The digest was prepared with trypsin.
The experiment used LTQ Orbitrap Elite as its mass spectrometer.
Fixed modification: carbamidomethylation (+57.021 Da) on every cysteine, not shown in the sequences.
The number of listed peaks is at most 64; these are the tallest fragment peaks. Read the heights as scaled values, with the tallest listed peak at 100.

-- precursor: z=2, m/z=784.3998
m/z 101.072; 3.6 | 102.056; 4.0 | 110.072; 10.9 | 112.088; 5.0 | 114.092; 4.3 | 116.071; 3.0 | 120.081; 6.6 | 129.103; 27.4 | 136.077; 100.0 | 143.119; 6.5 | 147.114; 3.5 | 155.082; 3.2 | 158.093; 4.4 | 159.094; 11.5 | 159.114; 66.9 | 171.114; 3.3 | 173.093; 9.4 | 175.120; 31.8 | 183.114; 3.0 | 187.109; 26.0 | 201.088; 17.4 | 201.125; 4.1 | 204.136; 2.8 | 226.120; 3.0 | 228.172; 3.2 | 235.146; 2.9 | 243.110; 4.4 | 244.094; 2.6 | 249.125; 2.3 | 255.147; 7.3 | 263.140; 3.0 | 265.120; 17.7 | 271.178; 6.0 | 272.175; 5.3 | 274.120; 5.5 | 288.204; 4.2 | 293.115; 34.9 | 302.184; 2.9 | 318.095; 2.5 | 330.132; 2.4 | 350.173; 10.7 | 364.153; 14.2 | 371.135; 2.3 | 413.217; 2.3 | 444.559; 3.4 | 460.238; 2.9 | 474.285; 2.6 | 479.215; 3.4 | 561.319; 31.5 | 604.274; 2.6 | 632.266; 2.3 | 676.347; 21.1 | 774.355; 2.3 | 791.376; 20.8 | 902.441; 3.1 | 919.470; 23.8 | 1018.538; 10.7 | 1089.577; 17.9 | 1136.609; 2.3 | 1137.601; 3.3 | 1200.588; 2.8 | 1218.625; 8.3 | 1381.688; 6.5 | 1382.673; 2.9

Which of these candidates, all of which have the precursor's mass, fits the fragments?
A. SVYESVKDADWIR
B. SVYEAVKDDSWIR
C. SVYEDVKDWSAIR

Pick B, SVYEAVKDDSWIR. Matched b and y ion counts: 9 for A, 15 for B and 8 for C.

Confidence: 0.99
Fragment assignments: 175.120 is y1 | 288.204 is y2 | 474.285 is y3 | 561.319 is y4 | 676.347 is y5 | 791.376 is y6 | 919.470 is y7 | 460.238 is y7^2+ | 1018.538 is y8 | 1089.577 is y9 | 1218.625 is y10 | 1381.688 is y11 | 187.109 is b2 | 350.173 is b3 | 479.215 is b4 | 158.093 is y1-17 | 271.178 is y2-17 | 902.441 is y7-17 | 159.114 is a2 | 143.119 is int AV-28 | 171.114 is int AV | 173.093 is int EA-28 | 201.088 is int EA | 228.172 is int VK | 235.146 is int VY-28 | 263.140 is int VY | 265.120 is int YE-28 | 274.120 is int SW | 293.115 is int YE | 318.095 is int DDS | 364.153 is int YEA | 102.056 is imm E | 112.088 is imm R-17 | 136.077 is imm Y | 159.094 is imm W